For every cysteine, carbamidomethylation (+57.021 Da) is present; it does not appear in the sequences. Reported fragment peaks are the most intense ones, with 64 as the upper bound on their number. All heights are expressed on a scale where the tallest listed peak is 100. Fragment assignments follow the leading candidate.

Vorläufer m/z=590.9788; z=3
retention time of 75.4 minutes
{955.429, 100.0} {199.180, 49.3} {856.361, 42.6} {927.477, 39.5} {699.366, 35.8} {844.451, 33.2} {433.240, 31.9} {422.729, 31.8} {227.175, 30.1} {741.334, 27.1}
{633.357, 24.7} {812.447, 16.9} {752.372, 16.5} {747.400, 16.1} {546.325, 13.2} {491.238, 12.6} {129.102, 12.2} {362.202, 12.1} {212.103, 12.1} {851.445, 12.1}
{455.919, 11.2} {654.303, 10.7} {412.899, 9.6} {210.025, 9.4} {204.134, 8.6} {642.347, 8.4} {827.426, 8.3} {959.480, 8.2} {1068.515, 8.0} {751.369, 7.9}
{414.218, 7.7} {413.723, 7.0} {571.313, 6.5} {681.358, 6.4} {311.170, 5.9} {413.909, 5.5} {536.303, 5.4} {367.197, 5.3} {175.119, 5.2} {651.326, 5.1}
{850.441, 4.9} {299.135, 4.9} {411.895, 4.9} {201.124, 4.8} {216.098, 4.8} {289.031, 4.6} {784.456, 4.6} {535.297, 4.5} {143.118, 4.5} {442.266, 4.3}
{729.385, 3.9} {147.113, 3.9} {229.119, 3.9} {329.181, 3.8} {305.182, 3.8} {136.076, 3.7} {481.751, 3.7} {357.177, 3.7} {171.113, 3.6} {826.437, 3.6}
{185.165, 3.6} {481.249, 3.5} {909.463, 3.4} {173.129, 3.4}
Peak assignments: 129.10 y1-H2O; 143.12 GI-CO internal; 147.11 y1; 171.11 GI internal; 173.13 SI-CO internal; 201.12 SI internal; 204.13 y2; 212.10 PN internal; 216.10 GTG internal; 229.12 ID internal; 299.14 PNS internal; 305.18 y3; 329.18 SIAG internal; 357.18 AGID internal; 362.20 y4; 413.72 y9-H2O²⁺; 414.22 y9-NH3²⁺; 422.73 y9²⁺; 433.24 y5; 442.27 b4; 546.33 y6; 571.31 b5; 633.36 y7; 642.35 b6; 681.36 b7-H2O; 699.37 b7; 729.39 y8-H2O; 747.40 y8; 784.46 a8; 812.45 b8; 826.44 y9-H2O; 827.43 y9-NH3; 844.45 y9; 909.46 b9-H2O; 927.48 b9; 959.48 y10
Proposed peptides:
  KLAEEAGIDPNSIAGTGK: 99%
Formula: C75H127N21O28; Precursor error: -0.8 ppm; Bond coverage: 14 of 17; Protein: Dihydrolipoyllysine-residue succinyltransferase component of 2-oxoglutarate dehydrogenase complex (sucB, Q9I3D2); Protein positions: 119-136; Species: Pseudomonas aeruginosa; Stretches of unproven order: K1-E4
Apparently also in the isolation window: IIVDSYGGMAR, charge 2, m/z 591.30; its peaks: 175.12 y1; 227.18 b2; 491.24 y5; 654.30 y6; 741.33 y7; 856.36 y8; 955.43 y9; 1068.52 y10

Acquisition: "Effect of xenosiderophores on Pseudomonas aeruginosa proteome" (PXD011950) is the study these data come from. The analysed material came from Pseudomonas aeruginosa PAO1. Digestion of the proteins employed trypsin. Tandem mass spectra were obtained on Q Exactive.